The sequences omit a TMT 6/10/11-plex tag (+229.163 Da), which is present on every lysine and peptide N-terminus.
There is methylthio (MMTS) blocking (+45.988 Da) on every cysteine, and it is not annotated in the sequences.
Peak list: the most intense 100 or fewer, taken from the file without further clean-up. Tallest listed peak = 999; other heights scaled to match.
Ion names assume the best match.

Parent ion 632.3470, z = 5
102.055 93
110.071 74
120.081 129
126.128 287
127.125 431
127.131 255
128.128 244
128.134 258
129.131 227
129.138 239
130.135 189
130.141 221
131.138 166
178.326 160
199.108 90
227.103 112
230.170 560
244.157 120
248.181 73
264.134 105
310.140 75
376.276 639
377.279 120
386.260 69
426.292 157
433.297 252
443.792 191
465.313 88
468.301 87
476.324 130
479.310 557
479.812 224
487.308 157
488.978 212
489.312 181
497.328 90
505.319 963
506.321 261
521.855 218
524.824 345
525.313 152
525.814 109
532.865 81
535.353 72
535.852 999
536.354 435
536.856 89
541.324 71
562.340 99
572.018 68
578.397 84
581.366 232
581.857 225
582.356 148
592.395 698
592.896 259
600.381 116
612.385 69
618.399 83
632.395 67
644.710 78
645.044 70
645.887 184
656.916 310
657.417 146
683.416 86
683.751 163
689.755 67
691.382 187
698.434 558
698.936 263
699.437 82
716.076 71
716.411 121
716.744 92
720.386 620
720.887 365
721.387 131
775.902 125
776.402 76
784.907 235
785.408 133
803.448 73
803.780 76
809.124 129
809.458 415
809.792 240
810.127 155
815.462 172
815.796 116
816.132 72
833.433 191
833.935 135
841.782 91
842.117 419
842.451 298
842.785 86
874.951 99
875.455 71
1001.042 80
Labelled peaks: 376.28 y1, 433.30 y2, 562.34 y3, 691.38 y4, 524.82 y5^2, 581.37 y6^2, 645.89 y7^2, 720.39 y8^2, 784.91 y9^2, 833.43 y10^2, 443.79 b4^2, 479.31 b5^2, 535.85 b6^2, 592.40 b7^2, 775.90 y9-H2O^2, 874.95 y11-H3PO4^2, 102.06 imm(E), 230.17 intact tag, 126.13 reporter, 127.13 reporter, 127.13 reporter, 128.13 reporter, 128.13 reporter, 129.13 reporter, 129.14 reporter, 130.14 reporter, 130.14 reporter, 131.14 reporter, 377.28 y1 iso1, 479.81 b5^2 iso1, 536.35 b6^2 iso1, 536.86 b6^2 iso2, 592.90 b7^2 iso1, 720.89 y8^2 iso1, 721.39 y8^2 iso2, 776.40 y9-H2O^2 iso1, 785.41 y9^2 iso1, 833.94 y10^2 iso1, 875.46 y11-H3PO4^2 iso1
Match: LKGEALLQT[+79.9663]PECEIKEEGK
Confidence in the match: near certain
Other possibilities: none close
Modifications: phosphorylation on T9
Formula: C124[13C]16H238N27[15N]4O43PS2
Theoretical neutral mass: 3156.6987 Da
Intensity explained: 54%
Bonds covered: 14 of 18
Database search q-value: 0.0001
Source protein: Titin (Ttn, A2ASS6)
Location: 13930-13948
Taxon: Mus musculus
Residues whose order the peaks leave open: L1-E4, Q8-T9

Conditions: Sample source (organism): Mus musculus. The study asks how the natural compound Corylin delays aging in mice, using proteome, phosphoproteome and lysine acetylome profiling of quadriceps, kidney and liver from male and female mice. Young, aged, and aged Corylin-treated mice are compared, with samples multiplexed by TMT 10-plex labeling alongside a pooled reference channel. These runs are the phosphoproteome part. Enzyme: trypsin. MS/MS acquired on Orbitrap Fusion Lumos.